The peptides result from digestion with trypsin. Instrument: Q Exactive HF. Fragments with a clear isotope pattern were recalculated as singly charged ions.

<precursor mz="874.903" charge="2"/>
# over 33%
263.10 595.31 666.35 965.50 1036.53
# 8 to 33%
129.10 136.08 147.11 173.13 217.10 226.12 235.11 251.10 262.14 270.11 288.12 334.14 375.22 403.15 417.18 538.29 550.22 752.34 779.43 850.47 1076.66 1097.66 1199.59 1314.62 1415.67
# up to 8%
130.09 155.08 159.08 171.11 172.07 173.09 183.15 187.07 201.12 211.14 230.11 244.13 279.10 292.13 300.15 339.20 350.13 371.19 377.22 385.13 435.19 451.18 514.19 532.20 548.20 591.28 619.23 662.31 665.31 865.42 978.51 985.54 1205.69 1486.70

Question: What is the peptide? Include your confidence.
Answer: FDATDYADALAGYIDK
Assignment confidence: 0.99

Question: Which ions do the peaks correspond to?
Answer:
263.10,b2+
1036.53,y10+
595.31,y5+
666.35,y6+
965.50,y9+
1199.59,y11+
235.11,a2+
334.14,b3+
262.14,y2+
850.47,y8+
779.43,y7+
375.22,y3+
1314.62,y12+
136.08,imm. Y
270.11,internal DAT-H2O
1415.67,y13+
288.12,internal DAT
538.29,y4+
147.11,y1+
129.10,y1-H2O+
550.22,b5+
417.18,b4-H2O+
403.15,internal DATD
251.10,internal DY-CO
187.07,internal DA
532.20,b5-H2O+
451.18,internal ATDY
292.13,internal AGY
155.08,internal AT-H2O
173.09,internal AT
350.13,internal DYA
279.10,internal DY
130.09,y1-NH3+
244.13,y2-H2O+
1486.70,y14+
159.08,internal DA-CO
371.19,internal ADAL
435.19,b4+
300.15,internal DAL

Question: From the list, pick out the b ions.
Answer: b2, b3, b4 and b5.

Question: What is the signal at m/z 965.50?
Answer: For m/z 965.50, the assignment is y9+: the last 9 residues (DALAGYIDK), charge 1+.